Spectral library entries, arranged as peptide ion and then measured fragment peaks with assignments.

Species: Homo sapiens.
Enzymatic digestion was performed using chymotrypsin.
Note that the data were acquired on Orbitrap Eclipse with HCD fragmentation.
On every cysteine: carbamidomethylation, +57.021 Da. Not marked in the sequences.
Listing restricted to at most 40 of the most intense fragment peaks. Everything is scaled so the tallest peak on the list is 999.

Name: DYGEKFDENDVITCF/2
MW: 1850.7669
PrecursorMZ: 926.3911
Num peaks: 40
120.081 237 immonium F
129.102 212
133.043 305 immonium C(cam)
136.075 173 immonium Y
181.562 260
187.071 178
215.139 357
219.112 273
226.118 296
227.048 164
234.090 231
251.103 310 a2
258.109 206
262.085 999
279.098 220 b2
279.171 219
288.119 222
290.150 576
308.106 258 y2-H2O
309.091 201
326.117 951 y2
329.146 205 int(NDV)
361.188 222
373.188 349
389.154 176
412.183 164
427.166 331 y3
484.213 258
501.239 195
502.232 266
547.252 224
559.256 189
577.262 189
630.289 319
648.302 314
740.330 216 b6
777.357 180
855.355 190 b7
1213.468 609 b10
1312.529 268 b11
Certainty: 99%